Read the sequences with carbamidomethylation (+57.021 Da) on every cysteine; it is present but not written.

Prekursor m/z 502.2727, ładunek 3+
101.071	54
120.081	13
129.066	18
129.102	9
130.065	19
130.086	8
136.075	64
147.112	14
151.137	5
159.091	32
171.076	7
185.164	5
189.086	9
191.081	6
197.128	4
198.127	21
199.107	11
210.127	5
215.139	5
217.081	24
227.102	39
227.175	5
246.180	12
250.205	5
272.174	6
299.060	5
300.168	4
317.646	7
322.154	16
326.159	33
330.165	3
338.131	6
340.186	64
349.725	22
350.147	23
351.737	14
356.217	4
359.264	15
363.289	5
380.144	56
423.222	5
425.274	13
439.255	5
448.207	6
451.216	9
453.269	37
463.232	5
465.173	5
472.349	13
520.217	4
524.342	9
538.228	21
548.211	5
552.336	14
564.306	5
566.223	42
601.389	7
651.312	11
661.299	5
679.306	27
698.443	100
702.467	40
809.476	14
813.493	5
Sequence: TDYWLQPEIIVK
Reliability: secure
Chemical formula: C72H109N15O20
Monoisotopic mass: 1503.7973 Da
Mass error: -0.7 ppm
Bond coverage: 10 of 11
Taxon: Homo sapiens
Observed mass: 1503.796 Da
What each peak is: y1 = 147.112 | y2 = 246.180 | y3 = 359.264 | y4 = 472.349 | y5 = 601.389 | y6 = 698.443 | y6^2 = 349.725 | b2 = 217.081 | b3 = 380.144 | b4 = 566.223 | b5 = 679.306 | y1-18 = 129.102 | y1-17 = 130.086 | y7-17 = 809.476 | b4-18 = 548.211 | b5-18 = 661.299 | a2 = 189.086 | a4 = 538.228 | a5 = 651.312 | internal PE-28 = 199.107 | internal PE = 227.102 | internal II = 227.175 | internal WL-28 = 272.174 | internal WL = 300.168 | internal YW-28 = 322.154 | internal PEI = 340.186 | internal YW = 350.147 | internal EII = 356.217 | internal PEII = 453.269 | internal YWL = 463.232 | internal DYW = 465.173 | internal PEIIV = 552.336 | imm(Q) = 101.071 | imm(Y) = 136.075 | imm(W) = 159.091

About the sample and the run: organism=Homo sapiens. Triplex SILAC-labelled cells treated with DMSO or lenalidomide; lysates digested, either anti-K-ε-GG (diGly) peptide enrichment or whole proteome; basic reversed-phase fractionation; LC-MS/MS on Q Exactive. Experimental condition: extract: whole proteome; method: triplex SILAC (light/medium/heavy), basic reversed-phase fractionation, Q Exactive; silac mix: light lenalidomide 1 uM, medium lenalidomide 10 uM, heavy DMSO; fraction: 10. Protease for the digest: trypsin. These are HCD spectra.